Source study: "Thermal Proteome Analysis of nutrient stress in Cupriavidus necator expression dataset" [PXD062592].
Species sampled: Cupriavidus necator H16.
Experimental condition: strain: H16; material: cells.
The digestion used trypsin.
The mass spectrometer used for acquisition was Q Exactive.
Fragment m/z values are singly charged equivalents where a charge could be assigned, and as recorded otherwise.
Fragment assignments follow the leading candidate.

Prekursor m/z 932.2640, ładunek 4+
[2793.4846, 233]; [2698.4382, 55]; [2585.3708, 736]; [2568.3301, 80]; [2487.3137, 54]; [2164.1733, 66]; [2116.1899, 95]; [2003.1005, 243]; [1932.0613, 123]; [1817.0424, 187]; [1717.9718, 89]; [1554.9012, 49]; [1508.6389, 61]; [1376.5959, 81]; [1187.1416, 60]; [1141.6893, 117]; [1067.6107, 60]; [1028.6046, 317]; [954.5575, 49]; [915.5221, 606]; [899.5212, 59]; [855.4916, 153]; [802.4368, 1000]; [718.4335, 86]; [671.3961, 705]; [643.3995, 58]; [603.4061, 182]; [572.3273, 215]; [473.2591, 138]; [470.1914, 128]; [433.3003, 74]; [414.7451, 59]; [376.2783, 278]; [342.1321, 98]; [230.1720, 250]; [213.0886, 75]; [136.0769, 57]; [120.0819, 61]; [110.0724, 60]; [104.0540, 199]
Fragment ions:
y1 +K(+229.16): 376.2783
y3 +NI: 603.4061
y4 +D: 718.4335
y5 +H: 855.4916
y6 +V: 954.5575
y9 +K(+229.16)NE: 1554.9012
y10 +Y: 1717.9718
y11 +V: 1817.0424
y12 +D: 1932.0613
y13 +A: 2003.1005
y14 +I: 2116.1899
y16²⁺ +EQ: 1187.1416
y18 +PD: 2585.3708
y19 +L: 2698.4382
b3 +(+229.16)-GAD: 473.2591
b4 +V: 572.3273
b5 +V: 671.3961
b6 +M: 802.4368
b7 +I: 915.5221
b8 +L: 1028.6046
b9 +L: 1141.6893
y18-NH3: 2568.3301
a5: 643.3995
internal PD: 213.0886
internal PDE: 342.1321
internal PDEQ: 470.1914
M immonium: 104.0540
H immonium: 110.0724
Y immonium: 136.0769
cleaved tag: 230.1720
Interpretation: (+229.16)-GADVVMILLPDEQIADVYK(+229.16)NEVHDNIK(+229.16)
Posterior probability: 0.99
Alternatives: none
Modified residues: a TMT 6/10/11-plex tag on the N-terminus, a TMT 6/10/11-plex tag on K19 and a TMT 6/10/11-plex tag on K27 | Intensity explained: 89% | From protein: Ketol-acid reductoisomerase (NADP(+)) (ilvC, Q0KCU2) | Protein positions: 72-98